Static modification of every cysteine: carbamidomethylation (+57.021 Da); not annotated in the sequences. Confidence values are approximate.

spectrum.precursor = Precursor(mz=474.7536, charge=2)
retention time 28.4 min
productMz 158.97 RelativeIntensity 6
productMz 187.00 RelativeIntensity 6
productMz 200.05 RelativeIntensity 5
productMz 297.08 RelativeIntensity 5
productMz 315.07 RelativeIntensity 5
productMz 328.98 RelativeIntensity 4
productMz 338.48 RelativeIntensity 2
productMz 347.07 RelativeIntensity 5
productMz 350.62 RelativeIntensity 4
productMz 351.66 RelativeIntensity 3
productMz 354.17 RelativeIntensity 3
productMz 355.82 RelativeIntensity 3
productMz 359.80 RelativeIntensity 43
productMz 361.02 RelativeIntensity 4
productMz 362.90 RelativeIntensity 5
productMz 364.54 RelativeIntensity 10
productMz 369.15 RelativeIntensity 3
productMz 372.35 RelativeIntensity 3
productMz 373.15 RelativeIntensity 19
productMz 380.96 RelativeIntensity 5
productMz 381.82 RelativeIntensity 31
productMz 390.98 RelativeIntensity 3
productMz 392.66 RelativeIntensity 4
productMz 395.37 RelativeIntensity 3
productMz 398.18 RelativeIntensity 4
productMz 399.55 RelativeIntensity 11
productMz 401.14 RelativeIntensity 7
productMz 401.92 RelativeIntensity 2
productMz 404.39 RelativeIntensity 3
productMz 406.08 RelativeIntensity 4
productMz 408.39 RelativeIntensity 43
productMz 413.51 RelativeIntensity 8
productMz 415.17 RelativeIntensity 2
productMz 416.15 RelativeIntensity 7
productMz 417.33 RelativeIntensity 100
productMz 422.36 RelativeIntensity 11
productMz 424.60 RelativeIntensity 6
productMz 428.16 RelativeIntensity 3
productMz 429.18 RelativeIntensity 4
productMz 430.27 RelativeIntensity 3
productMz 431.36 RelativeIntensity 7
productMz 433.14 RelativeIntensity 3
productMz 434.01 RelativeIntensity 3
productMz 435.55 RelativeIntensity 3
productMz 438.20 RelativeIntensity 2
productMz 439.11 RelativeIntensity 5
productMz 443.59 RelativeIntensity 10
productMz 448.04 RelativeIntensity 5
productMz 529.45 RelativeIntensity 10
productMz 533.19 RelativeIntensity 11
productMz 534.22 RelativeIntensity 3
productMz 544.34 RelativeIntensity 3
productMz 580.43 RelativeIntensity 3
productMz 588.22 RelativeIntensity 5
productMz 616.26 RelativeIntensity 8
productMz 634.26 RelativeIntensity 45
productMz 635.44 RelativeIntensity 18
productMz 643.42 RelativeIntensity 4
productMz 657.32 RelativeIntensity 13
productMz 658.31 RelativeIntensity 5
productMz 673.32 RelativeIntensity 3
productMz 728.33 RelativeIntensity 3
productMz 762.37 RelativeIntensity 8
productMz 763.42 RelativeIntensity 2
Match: DAKTKEGLS (confidence 0.99)
Modifications: none
Chemical formula: C39H69N11O16
Calculated mass: 947.4924 Da
Precursor error: +0.3 ppm
Explained intensity: 57%
Backbone bonds with an ion: 7 of 8
Organism: Schizosaccharomyces pombe
Precursor neutral mass: 947.493 Da
Fragment matches: 158.97 a2+ | 187.00 b2+ | 297.08 b3-H2O+ | 315.07 b3+ | 373.15 y7-H2O++ or y7-NH3++ | 381.82 y7++ | 398.18 b4-H2O+ | 408.39 y8-H2O++ | 416.15 b4+ | 417.33 y8++ | 422.36 b8++ | 533.19 y5+ | 534.22 y5+ 13C | 544.34 b5+ | 616.26 y6-H2O+ | 634.26 y6+ | 635.44 y6+ 13C | 673.32 b6+ | 762.37 y7+ | 763.42 y7+ 13C

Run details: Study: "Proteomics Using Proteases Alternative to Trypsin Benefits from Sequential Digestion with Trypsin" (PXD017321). The sample was obtained from Schizosaccharomyces pombe OY26. Experimental condition: strain: oy26; material: whole cell lysate; extract: in-gel digest with AspN. Digest: Asp-N. Instrument and fragmentation method: LTQ Orbitrap Elite, CID. Expect fragment mass errors of up to 0.5 m/z.